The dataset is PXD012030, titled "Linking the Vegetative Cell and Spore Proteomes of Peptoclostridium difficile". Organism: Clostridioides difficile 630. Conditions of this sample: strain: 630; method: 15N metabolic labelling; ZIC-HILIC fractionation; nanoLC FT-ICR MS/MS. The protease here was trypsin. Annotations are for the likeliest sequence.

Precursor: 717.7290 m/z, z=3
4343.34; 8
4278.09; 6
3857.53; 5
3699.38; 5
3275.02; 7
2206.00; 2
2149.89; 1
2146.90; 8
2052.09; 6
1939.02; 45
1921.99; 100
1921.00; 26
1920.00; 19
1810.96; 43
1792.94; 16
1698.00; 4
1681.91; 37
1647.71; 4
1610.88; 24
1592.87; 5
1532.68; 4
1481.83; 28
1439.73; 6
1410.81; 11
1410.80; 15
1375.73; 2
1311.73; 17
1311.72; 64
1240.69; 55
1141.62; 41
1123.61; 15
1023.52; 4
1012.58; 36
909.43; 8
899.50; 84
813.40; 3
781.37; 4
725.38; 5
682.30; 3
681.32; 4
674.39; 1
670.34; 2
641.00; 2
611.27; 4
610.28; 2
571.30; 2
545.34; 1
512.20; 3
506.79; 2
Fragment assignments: 506.79 is y8²⁺ | 545.34 is y4 | 670.34 is b6 | 674.39 is y5 | 725.38 is internal-PQEEIK | 899.50 is y7 | 1012.58 is y8 | 1123.61 is y9-H2O | 1141.62 is y9 | 1240.69 is y10 | 1311.73 is y11 | 1410.80 is y12 | 1481.83 is y13 | 1592.87 is y14-H2O | 1610.88 is y14 | 1681.91 is y15 | 1792.94 is y16-H2O | 1810.96 is y16 | 1921.00 is y17-H2O | 1921.99 is y17-NH3 | 1939.02 is y17 | 2052.09 is y18
Possible identities:
1. VLQEAEAVAVEIPQEEIKR (0.99)
Mods: none | Chemical formula: C94H159N25O32 | Matched intensity: 76% | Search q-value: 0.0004 | Source protein: Ribonuclease R (rnr, Q185A2) | Taxon: Clostridioides difficile | Measured neutral mass: 2150.165 Da | Stretches of unproven order: P13-Q14, E16-R19